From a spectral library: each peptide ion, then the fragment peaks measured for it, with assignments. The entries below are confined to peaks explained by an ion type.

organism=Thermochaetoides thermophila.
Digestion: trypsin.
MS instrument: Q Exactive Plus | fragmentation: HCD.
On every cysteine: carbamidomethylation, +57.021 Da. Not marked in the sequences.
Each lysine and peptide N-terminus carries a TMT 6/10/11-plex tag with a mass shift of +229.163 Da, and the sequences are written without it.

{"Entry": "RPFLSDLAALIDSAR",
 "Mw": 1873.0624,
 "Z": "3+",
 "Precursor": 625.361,
 "mass_to_charge": [120.080, 157.133, 158.092, 175.119, 185.128, 229.129, 230.169, 256.165, 333.187, 386.270, 415.757, 431.186, 448.214, 473.270, 529.812, 561.297, 565.331, 600.849, 613.365, 619.357, 619.692, 657.392, 674.381, 713.933, 714.441, 726.450, 745.419, 771.447, 814.963, 816.456, 928.509, 929.539, 945.534, 1044.564, 1058.619, 1129.655, 1131.598, 1172.694, 1200.689, 1313.775],
 "I": [4, 3, 3, 13, 4, 3, 3, 3, 40, 3, 3, 3, 16, 100, 22, 27, 40, 40, 11, 5, 7, 23, 25, 3, 5, 3, 39, 25, 3, 33, 14, 31, 12, 4, 4, 5, 6, 3, 10, 4],
 "ion": ["imm(F)", "int(LA-CO)", "y1-NH3", "y1", "int(LA)", "y2-NH3", "whole tag", "int(LAA)", "y3", "b1", "b5(2+)", "y4-NH3", "y4", "b6(2+)", "b7(2+)", "y5", "b8(2+)", "b9(2+)", "b3-NH3", "parent-H2O(3+)", "parent-H2O(3+) isotope", "b10(2+)", "y6", "b11(2+)", "b11(2+) isotope", "b4-NH3", "y7", "b12(2+)", "b13(2+)", "y8", "b6-NH3", "y9", "b6", "y10", "b7", "b8", "y11", "a9", "b9", "b10"]}
Probability: 0.99